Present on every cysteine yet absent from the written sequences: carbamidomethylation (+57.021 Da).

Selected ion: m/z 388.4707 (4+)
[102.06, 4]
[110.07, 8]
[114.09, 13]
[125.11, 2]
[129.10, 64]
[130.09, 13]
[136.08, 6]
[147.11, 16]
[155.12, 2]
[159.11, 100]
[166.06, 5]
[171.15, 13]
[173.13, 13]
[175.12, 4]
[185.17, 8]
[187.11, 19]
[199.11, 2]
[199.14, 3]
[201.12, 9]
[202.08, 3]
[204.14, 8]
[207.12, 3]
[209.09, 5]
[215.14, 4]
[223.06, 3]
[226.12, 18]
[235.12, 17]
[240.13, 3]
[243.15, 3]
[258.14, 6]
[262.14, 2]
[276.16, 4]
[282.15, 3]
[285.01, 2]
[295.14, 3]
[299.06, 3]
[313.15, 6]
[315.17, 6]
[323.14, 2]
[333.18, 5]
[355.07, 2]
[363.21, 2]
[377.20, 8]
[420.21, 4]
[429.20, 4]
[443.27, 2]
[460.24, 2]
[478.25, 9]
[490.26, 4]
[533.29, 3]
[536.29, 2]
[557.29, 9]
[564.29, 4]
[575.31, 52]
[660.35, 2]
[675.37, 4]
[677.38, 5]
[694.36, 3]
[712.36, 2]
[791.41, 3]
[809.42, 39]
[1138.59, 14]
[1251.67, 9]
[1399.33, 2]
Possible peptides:
1. LSVLSNKPHPTTEK (confident)
Mods: none; Elemental formula: C68H115N19O22; Calculated mass: 1549.8464 Da; Precursor error: +4.7 ppm; Explained intensity: 50%; Measured neutral mass: 1549.854 Da
Peak labels: {"y1-H2O": 129.10, "y5": 575.31, "y7": 809.42, "y1": 147.11, "y10": 1138.59, "a2": 173.13, "y1-NH3": 130.09, "b2": 201.12, "y5-H2O": 557.29, "y11": 1251.67, "y4": 478.25, "y3": 377.20, "imm. H": 110.07, "y2-H2O": 258.14, "internal LSN": 315.17, "internal PTTE": 429.20, "y2": 276.16, "imm. E": 102.06, "y7-H2O": 791.41, "y6-H2O": 694.36, "b7-NH3++": 363.21, "y4-H2O": 460.24, "y6": 712.36}

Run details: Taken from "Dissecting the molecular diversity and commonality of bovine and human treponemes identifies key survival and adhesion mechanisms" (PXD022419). Sample details: material: cell pellet. The digest was prepared with trypsin. The mass spectrometer used for acquisition was Q Exactive.